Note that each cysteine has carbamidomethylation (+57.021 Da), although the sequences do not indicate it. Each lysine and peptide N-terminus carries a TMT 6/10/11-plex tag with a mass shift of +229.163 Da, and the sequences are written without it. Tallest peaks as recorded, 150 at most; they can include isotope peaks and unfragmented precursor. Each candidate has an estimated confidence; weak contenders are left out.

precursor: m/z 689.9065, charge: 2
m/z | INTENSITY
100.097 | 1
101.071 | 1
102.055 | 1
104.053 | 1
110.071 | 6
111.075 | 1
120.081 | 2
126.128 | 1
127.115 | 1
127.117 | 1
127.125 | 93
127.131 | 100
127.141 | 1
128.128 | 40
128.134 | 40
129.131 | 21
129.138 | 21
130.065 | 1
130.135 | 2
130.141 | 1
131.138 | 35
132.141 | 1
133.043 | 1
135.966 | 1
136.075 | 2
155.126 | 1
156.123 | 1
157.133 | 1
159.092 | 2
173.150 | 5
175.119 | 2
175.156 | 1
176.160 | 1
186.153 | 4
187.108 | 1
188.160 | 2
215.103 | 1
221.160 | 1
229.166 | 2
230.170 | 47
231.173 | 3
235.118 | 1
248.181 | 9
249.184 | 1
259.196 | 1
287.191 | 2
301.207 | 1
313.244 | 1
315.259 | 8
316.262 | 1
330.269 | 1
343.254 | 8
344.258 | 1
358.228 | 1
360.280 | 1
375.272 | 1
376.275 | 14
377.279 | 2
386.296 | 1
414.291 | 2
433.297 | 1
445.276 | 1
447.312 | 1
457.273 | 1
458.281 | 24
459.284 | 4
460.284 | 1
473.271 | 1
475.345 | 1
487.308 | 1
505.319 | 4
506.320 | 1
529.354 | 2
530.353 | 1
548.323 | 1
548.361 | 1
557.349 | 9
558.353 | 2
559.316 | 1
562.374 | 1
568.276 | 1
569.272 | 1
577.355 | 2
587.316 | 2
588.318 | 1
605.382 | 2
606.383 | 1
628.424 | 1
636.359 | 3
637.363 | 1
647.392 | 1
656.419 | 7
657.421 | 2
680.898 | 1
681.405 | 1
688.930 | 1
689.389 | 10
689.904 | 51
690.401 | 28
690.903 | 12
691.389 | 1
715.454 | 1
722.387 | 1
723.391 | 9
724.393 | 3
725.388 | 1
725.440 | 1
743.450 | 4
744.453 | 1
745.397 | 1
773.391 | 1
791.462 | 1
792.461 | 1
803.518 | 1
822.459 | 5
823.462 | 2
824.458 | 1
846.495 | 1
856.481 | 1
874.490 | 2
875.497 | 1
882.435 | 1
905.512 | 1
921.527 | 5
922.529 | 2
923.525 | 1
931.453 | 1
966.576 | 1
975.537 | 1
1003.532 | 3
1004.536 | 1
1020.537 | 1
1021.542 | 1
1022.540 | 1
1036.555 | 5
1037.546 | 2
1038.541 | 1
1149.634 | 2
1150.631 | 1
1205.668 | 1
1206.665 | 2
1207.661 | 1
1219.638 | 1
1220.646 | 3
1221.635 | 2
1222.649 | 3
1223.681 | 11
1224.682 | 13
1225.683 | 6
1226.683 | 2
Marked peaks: {"376.275": "y1 +K", "505.319": "y2 +E", "636.359": "y3 +M", "723.391": "y4 +S", "822.459": "y5 +V", "921.527": "y6 +V", "1036.555": "y7 +D", "343.254": "b1 +I", "458.281": "b2 +D", "557.349": "b3 +V", "656.419": "b4 +V", "743.450": "b5 +S", "874.490": "b6 +M", "1003.532": "b7 +E", "487.308": "y2-18", "725.440": "b5-18", "856.481": "b6-18", "315.259": "a1", "529.354": "a3", "628.424": "a4", "715.454": "a5", "846.495": "a6", "975.537": "a7", "680.898": "precursor-18^2", "689.904": "precursor^2", "187.108": "int VS", "215.103": "int DV", "102.055": "Imm-E", "104.053": "Imm-M", "230.170": "intact tag", "126.128": "reporter", "127.125": "reporter", "127.131": "reporter", "128.128": "reporter", "128.134": "reporter", "129.131": "reporter", "129.138": "reporter", "130.135": "reporter", "130.141": "reporter", "131.138": "reporter", "132.141": "reporter+i", "231.173": "intact tag+i", "316.262": "a1+i", "344.258": "b1+i", "377.279": "y1+i", "459.284": "b2+i", "460.284": "b2+2i", "506.320": "y2+i", "530.353": "a3+i", "558.353": "b3+i", "637.363": "y3+i", "657.421": "b4+i", "681.405": "precursor-18^2+i", "690.401": "precursor^2+i", "690.903": "precursor^2+2i", "724.393": "y4+i", "744.453": "b5+i", "823.462": "y5+i", "875.497": "b6+i", "922.529": "y6+i", "923.525": "y6+2i", "1004.536": "b7+i"}
Proposed sequence: IDVVSMEK (99%)
Mods: only the fixed ones
Elemental formula: C55[13C]8H109N11[15N]2O18S
Theoretical neutral mass: 1377.7943 Da
Precursor error: +3.0 ppm
Matched intensity: 82%
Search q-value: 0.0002
Order not fixed by the main ion series: none

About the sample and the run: Enzymatic digestion was performed using trypsin. Instrument: Q Exactive (fragmentation by HCD).